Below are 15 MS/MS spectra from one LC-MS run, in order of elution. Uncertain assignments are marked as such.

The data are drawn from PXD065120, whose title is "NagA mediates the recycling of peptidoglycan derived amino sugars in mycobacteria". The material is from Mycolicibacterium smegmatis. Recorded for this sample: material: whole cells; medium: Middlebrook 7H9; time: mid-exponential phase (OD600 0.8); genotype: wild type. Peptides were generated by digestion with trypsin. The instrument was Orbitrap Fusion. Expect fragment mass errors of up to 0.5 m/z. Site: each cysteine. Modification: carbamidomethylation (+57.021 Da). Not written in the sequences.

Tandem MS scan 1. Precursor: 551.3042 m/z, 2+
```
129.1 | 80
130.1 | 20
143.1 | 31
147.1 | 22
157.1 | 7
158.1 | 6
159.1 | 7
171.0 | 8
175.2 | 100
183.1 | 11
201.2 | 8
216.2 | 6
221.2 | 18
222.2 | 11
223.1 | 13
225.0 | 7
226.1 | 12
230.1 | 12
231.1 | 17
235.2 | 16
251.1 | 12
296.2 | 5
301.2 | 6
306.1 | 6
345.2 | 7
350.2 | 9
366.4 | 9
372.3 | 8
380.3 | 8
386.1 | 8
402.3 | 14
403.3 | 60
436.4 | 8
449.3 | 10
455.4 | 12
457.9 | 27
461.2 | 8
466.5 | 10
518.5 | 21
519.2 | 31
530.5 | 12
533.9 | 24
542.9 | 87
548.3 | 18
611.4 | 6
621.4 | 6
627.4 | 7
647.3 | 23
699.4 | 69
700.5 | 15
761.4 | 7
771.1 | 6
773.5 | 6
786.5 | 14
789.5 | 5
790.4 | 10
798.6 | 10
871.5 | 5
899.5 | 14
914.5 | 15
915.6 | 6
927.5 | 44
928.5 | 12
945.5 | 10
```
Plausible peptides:
- GIKREDVER [0.98]
Explained intensity: 40% | Bonds covered: 6 of 8 | Protein match: Elongation factor Tu (tuf, A0QS98) | Organism: Mycolicibacterium smegmatis
Marked peaks: 175.2 is y1, 403.3 is y3, 647.3 is y5, 402.3 is y6++, 466.5 is y7++, 171.0 is b2, 455.4 is b4, 699.4 is b6, 798.6 is b7, 927.5 is b8, 157.1 is y1-H2O, 914.5 is y7-NH3, 143.1 is a2, 899.5 is a8, 700.5 is b6 isotope, 915.6 is y7-NH3 isotope, 928.5 is b8 isotope

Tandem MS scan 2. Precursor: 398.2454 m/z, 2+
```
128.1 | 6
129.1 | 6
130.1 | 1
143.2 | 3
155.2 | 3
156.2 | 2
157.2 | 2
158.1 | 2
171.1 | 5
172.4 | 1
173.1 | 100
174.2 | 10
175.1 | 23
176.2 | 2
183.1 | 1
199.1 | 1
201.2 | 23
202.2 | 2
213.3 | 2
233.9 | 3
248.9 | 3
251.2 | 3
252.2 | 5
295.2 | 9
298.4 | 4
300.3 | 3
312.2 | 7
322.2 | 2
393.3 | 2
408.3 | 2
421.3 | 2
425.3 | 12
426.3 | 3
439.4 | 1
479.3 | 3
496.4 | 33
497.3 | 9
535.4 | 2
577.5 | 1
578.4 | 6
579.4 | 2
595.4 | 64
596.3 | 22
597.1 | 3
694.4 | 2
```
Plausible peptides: not identified

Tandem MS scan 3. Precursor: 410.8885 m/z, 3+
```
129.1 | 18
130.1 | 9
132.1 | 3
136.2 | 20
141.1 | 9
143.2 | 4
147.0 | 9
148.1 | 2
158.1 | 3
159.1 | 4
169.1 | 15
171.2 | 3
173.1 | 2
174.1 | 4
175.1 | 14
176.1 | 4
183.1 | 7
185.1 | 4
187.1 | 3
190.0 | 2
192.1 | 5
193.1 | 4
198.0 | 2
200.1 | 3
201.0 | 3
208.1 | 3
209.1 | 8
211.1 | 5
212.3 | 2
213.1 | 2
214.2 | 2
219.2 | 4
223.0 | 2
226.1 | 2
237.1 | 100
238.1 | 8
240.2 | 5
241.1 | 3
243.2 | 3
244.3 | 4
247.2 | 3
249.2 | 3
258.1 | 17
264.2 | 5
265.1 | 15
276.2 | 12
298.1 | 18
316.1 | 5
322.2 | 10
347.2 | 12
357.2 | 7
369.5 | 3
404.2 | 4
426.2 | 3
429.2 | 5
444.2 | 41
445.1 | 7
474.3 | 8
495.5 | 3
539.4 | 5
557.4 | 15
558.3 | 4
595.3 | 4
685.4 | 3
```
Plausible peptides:
- LEDRNPTGSIK with an M+1 precursor [0.30]
Marked peaks: 147.0 is y1, 347.2 is y3, 404.2 is y4, 258.1 is b4++, 129.1 is y1-H2O

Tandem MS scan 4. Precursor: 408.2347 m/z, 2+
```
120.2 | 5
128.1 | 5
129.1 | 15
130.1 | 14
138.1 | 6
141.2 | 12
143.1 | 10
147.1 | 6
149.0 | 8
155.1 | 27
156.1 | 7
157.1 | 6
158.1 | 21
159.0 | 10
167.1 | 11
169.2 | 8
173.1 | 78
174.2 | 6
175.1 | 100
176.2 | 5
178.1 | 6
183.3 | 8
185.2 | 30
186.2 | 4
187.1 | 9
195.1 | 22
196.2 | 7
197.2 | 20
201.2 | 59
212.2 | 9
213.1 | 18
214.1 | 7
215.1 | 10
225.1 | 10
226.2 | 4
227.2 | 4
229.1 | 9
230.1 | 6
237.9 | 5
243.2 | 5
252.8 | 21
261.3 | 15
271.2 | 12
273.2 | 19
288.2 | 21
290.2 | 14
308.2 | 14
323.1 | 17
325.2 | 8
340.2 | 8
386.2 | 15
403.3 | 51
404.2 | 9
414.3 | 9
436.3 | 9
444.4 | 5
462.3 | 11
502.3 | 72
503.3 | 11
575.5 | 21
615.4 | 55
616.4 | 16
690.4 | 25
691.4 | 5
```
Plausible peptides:
- AEIVLDR [0.99]
Explained intensity: 48% | Bonds covered: 5 of 6 | Protein match: Trehalose import ATP-binding protein SugC (sugC, I7FJ82) | Organism: Mycolicibacterium smegmatis
Marked peaks: 175.1 is y1, 290.2 is y2, 403.3 is y3, 502.3 is y4, 615.4 is y5, 308.2 is y5++, 201.2 is b2, 273.2 is y2-NH3, 386.2 is y3-NH3, 183.3 is b2-H2O, 173.1 is a2, 404.2 is y3 isotope, 503.3 is y4 isotope, 616.4 is y5 isotope

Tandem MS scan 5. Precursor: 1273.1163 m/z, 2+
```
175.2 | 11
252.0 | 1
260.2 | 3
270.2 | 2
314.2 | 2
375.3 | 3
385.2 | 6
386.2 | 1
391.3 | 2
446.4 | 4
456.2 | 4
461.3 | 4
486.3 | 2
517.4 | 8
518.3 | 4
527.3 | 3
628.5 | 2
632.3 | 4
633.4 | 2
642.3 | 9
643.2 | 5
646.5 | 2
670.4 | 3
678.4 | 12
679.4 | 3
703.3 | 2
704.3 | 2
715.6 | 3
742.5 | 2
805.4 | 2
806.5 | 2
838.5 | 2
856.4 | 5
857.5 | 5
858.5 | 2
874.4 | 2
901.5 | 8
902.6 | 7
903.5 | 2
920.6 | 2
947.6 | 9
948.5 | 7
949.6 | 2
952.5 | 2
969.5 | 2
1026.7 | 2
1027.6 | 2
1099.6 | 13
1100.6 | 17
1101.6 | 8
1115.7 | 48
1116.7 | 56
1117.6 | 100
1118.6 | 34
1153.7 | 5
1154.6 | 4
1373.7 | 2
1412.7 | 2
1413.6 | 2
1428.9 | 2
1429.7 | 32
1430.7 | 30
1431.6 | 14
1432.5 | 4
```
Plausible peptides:
- GEADAASLWSLGVGEPHPISAMHGR [0.35]
Marked peaks: 175.2 is y1, 715.6 is b8, 901.5 is b9

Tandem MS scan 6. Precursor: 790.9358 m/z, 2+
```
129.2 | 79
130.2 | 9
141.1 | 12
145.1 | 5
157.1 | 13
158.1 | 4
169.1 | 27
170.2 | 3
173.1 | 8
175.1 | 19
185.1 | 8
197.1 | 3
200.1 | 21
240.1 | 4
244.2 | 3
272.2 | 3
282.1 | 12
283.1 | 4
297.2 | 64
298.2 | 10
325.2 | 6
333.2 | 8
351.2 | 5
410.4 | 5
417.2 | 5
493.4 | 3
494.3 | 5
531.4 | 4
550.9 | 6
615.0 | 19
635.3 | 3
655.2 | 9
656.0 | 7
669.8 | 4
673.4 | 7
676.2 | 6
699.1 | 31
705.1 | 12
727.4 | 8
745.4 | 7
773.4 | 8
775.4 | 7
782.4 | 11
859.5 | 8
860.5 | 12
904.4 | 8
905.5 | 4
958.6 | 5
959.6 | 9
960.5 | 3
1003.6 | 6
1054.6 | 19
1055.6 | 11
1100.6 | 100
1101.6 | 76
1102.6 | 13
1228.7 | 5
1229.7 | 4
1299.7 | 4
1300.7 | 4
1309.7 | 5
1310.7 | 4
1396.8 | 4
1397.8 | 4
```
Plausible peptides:
- QIAHRAREHVHAR [0.50]
Marked peaks: 175.1 is y1, 904.4 is y7, 157.1 is y1-H2O, 958.6 is y8-NH3, 905.5 is y7 isotope

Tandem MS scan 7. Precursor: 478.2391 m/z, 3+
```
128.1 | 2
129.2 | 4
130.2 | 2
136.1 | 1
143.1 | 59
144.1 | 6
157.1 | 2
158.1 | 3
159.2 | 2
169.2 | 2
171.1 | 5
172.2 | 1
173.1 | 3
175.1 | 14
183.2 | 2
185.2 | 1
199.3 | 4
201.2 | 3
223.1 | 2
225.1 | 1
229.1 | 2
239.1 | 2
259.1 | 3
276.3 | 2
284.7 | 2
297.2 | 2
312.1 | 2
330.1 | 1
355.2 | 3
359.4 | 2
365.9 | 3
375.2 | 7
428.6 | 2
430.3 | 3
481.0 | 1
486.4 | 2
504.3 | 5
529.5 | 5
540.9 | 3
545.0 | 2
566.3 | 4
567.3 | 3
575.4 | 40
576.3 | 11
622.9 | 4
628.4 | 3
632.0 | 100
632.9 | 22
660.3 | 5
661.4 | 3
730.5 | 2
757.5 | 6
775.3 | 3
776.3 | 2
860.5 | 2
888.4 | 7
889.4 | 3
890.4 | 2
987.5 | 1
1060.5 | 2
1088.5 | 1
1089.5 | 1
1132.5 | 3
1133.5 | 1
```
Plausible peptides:
- TADGTRLDADELR [0.35]
Marked peaks: 175.1 is y1, 545.0 is y9++, 173.1 is b2, 158.1 is y1-NH3

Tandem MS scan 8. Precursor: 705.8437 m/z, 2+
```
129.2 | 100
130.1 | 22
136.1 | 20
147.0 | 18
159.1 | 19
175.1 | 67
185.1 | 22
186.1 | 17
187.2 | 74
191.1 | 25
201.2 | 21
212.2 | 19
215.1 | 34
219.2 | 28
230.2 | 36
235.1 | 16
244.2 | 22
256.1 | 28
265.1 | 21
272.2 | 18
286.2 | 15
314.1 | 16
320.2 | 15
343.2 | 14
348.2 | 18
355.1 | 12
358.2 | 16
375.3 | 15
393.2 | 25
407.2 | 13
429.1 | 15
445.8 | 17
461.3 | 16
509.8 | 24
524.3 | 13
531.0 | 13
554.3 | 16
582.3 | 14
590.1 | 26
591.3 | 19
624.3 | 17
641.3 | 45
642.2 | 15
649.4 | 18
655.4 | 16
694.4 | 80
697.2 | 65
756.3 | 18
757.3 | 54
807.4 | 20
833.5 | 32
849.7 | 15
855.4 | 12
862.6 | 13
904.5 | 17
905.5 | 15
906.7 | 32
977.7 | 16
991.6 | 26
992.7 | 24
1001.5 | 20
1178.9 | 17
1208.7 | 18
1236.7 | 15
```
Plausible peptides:
- TKYFDDYFRR [0.99]
Explained intensity: 27% | Bonds covered: 5 of 9 | Protein match: Putative S-adenosyl-L-methionine-dependent methyltransferase MSMEG_0614/MSMEI_0598 (MSMEG_0614, A0QQ37) | Organism: Mycolicibacterium smegmatis
Marked peaks: 175.1 is y1, 641.3 is y4, 756.3 is y5, 509.8 is y7++, 230.2 is b2, 393.2 is b3, 1236.7 is b9, 314.1 is y2-NH3, 461.3 is y3-NH3, 624.3 is y4-NH3, 1001.5 is y7-NH3, 212.2 is b2-H2O, 655.4 is b5 or y9++, 697.2 is precursor-H2O++, 136.1 is imm Y, 642.2 is y4 isotope

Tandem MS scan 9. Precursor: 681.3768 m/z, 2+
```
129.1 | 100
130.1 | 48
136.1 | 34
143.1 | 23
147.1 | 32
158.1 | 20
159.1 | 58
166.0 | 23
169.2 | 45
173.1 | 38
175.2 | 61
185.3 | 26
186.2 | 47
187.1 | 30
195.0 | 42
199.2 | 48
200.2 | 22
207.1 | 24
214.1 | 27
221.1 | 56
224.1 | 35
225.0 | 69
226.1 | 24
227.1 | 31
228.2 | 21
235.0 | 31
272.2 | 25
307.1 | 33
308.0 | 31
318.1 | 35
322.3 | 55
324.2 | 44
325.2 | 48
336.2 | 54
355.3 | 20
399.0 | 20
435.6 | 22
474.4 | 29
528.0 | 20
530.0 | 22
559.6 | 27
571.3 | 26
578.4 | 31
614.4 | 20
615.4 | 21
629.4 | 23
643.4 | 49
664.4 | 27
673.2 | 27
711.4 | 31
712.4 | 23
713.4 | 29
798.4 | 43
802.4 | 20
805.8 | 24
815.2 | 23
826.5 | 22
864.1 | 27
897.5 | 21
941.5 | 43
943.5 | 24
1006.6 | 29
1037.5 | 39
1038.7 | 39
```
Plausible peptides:
- HWVAPVTLWPR [0.40]
Marked peaks: 175.2 is y1, 272.2 is y2, 571.3 is y4, 1038.7 is y9, 324.2 is b2, 158.1 is y1-NH3, 159.1 is imm W

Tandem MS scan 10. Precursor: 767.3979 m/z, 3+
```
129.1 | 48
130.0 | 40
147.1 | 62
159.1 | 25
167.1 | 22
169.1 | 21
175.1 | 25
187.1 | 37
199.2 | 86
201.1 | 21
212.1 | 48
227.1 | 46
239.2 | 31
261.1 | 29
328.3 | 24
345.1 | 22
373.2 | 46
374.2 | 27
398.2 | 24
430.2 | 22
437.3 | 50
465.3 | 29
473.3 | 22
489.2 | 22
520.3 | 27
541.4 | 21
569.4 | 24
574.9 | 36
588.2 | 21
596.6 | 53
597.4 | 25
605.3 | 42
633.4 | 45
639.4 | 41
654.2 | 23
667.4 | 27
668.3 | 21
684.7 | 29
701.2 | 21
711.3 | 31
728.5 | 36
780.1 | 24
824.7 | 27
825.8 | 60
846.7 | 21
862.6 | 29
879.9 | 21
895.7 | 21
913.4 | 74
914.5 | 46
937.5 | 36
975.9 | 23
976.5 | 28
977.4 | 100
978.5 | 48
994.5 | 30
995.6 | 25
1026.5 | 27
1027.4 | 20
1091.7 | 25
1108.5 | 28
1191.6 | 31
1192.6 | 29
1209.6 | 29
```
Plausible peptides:
- IITHPNFNGNTLDNDIM(ox)LIK with an M+1 precursor [0.90]
Explained intensity: 43% | Bonds covered: 13 of 19
Marked peaks: 147.1 is y1, 373.2 is y3, 187.1 is y3++, 520.3 is y4, 633.4 is y5, 862.6 is y7, 977.4 is y8, 1191.6 is y10, 596.6 is y10++, 227.1 is b2, 328.3 is b3, 465.3 is b4, 937.5 is b8, 994.5 is b9, 1108.5 is b10, 1209.6 is b11, 605.3 is b11++, 129.1 is y1-H2O, 976.5 is b9-H2O, 199.2 is a2, 978.5 is y8 isotope, 1192.6 is y10 isotope

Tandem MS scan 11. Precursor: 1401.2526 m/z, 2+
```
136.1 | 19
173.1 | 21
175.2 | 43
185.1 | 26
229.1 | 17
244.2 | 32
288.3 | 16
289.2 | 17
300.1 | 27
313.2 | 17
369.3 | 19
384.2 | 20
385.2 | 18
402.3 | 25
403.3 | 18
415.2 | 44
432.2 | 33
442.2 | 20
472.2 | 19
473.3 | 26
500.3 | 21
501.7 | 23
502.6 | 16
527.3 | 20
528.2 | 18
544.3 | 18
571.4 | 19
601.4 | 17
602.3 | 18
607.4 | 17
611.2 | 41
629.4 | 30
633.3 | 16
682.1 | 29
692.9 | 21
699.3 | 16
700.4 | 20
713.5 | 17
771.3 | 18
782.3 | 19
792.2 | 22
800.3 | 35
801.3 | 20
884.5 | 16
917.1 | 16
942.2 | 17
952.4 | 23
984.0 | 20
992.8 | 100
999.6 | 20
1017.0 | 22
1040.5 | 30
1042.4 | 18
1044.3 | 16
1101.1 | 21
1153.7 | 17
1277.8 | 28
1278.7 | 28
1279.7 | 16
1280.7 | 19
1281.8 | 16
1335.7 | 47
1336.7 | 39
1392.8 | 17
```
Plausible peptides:
- QGMDLTATPPVAVAGHSQGVLAVQALAAK [0.90]
Explained intensity: 38% | Bonds covered: 8 of 28 | Protein match: Fatty acid synthase (MSMEI_4637, I7GCU8) | Organism: Mycolicibacterium smegmatis
Marked peaks: 402.3 is y4, 473.3 is y5, 601.4 is y6, 771.3 is y8, 884.5 is y9, 1040.5 is y11, 992.8 is y21++, 432.2 is b4, 384.2 is y4-H2O, 300.1 is b3-NH3, 415.2 is b4-NH3, 527.3 is b5-H2O, 629.4 is b6-NH3, 699.3 is b7-H2O, 800.3 is b8-H2O, 1335.7 is b14-NH3, 289.2 is y3 or a3, 700.4 is y7 or b7-NH3, 1336.7 is b14-NH3 isotope

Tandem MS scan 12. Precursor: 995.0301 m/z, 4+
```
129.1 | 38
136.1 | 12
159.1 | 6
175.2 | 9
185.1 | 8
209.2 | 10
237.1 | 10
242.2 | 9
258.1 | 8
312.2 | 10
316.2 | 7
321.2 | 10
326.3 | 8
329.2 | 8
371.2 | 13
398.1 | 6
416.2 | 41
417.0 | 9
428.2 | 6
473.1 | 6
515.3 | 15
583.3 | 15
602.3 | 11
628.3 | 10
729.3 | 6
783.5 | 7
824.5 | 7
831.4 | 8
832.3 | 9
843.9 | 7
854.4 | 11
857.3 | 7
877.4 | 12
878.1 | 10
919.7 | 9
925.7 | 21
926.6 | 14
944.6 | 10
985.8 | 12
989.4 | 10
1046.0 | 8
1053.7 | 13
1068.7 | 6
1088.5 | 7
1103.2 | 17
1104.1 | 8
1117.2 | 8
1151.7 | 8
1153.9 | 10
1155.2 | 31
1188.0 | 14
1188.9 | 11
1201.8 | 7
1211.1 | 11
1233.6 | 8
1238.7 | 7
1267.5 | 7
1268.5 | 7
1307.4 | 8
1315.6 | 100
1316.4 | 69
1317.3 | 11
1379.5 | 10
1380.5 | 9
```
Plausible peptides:
- MFHVLTLTYLKPLDVVDQTRPAHVAWLNDEVAAGR with an M+1 precursor [0.90]
Explained intensity: 43% | Bonds covered: 13 of 34
Marked peaks: 175.2 is y1, 237.1 is y5++, 602.3 is y6, 831.4 is y8, 944.6 is y9, 1053.7 is y19++, 1103.2 is y20++, 1315.6 is y24++, 877.4 is y24+++, 1117.2 is y30+++, 1188.0 is y32+++, 1233.6 is y33+++, 416.2 is b3, 515.3 is b4, 258.1 is b4++, 628.3 is b5, 729.3 is b6, 398.1 is b3-H2O, 824.5 is b7-H2O, 1088.5 is b9-H2O, 1379.5 is y25++ or b24-H2O++, 136.1 is imm Y, 159.1 is imm W, 417.0 is b3 isotope

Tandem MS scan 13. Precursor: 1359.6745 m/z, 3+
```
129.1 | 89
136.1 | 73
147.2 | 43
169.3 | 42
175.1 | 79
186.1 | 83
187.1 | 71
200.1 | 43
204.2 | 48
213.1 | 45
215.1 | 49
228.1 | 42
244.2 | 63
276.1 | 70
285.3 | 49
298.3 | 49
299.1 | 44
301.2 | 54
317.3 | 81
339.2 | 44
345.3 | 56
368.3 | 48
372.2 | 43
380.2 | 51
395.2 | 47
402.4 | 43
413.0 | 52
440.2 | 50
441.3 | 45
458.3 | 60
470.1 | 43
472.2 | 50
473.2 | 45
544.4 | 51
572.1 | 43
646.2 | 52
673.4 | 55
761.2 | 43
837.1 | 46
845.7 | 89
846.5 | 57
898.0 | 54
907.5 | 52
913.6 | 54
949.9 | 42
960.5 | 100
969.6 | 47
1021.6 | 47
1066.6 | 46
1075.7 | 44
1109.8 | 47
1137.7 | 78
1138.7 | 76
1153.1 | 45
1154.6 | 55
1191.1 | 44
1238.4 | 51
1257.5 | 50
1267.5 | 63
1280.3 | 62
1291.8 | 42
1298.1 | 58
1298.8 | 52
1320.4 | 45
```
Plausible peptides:
- GAIESMTRAMAADLVSEGITVNAVNPGTVDTPFMAELAAR [0.35]
Marked peaks: 175.1 is y1, 317.3 is y3, 129.1 is b2, 458.3 is b5, 1109.8 is b22++, 228.1 is y2-H2O

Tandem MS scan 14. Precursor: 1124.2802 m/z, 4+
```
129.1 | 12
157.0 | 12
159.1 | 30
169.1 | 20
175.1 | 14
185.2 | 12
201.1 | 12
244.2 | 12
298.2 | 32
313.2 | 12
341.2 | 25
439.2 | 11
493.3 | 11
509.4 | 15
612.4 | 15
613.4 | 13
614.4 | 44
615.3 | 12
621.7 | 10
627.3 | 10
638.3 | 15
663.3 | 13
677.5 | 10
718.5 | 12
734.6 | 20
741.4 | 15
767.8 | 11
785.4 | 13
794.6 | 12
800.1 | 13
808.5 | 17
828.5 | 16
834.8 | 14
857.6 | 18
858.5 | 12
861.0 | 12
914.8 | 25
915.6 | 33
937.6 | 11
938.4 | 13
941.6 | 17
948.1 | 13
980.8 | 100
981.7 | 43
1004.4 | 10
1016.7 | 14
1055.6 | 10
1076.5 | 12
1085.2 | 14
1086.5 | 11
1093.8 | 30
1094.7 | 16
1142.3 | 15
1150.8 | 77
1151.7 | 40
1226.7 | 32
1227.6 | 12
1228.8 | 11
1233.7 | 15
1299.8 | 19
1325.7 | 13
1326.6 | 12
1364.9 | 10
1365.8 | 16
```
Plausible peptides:
- RAGIAAAEYAQNHNFVDMPENPAEMVVGWVGDILSEHGNER [0.90]
Explained intensity: 39% | Bonds covered: 14 of 40
Marked peaks: 175.1 is y1, 612.4 is y5, 741.4 is y6, 828.5 is y7, 941.6 is y8, 1226.7 is y11, 1325.7 is y12, 677.5 is b13++, 734.6 is b14++, 857.6 is b16++, 980.8 is b18++, 1150.8 is b21++, 767.8 is b21+++, 800.1 is b22+++, 1364.9 is b25++, 1093.8 is b20++ or y29+++, 159.1 is imm W, 1227.6 is y11 isotope, 1326.6 is y12 isotope

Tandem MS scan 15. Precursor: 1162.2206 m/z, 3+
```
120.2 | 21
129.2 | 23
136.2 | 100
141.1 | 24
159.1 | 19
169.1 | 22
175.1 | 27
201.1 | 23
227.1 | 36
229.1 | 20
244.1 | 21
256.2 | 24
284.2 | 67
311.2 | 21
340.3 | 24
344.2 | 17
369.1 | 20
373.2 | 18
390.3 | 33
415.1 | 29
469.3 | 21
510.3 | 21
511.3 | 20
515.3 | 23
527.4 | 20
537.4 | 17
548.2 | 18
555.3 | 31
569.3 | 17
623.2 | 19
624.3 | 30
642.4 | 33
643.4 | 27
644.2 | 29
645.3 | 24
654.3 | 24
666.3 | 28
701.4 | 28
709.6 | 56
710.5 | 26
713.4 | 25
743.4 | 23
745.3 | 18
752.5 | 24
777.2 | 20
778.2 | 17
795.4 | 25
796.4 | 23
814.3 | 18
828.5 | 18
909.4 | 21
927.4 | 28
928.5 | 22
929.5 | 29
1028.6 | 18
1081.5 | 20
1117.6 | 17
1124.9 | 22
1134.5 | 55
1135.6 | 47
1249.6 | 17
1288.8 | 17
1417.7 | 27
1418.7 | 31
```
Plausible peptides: not identified